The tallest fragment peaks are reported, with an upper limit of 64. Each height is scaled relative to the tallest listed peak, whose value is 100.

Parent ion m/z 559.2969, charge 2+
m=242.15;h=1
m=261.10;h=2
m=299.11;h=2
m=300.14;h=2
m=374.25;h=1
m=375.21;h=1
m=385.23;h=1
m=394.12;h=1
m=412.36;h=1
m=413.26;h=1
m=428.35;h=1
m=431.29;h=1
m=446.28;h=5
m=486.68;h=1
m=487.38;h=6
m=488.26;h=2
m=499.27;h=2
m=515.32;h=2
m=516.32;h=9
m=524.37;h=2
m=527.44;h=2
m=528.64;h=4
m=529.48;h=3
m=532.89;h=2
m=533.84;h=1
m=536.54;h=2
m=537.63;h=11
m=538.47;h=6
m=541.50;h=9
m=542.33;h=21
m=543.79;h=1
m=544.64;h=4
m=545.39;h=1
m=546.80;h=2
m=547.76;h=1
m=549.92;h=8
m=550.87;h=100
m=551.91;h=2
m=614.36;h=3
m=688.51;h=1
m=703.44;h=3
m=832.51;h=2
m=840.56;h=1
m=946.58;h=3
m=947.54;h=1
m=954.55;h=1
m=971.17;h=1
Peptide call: [Carbamyl]-KNETDLLNK - tentative; else K[Carbamyl]NETDLLNK - speculative
From protein: HTH-type transcriptional regulator ImmR (immR, P96631); Protein positions: 70-78
Annotated peaks (top candidate):
b4 516.32
y4 487.38
y8 946.58
b5-NH3 614.36
y6 703.44
y7 832.51
y4 13C 488.26
y8 13C 947.54

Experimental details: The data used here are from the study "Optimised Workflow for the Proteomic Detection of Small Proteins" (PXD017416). organism=Bacillus subtilis subsp. subtilis str. 168. Experimental condition: strain: 168 trp+; material: cells; extract: Lys-C digest; method: LTQ Orbitrap Elite, CID. Precursors were fragmented using CID. The fragment scans are low resolution (about ±0.5 m/z).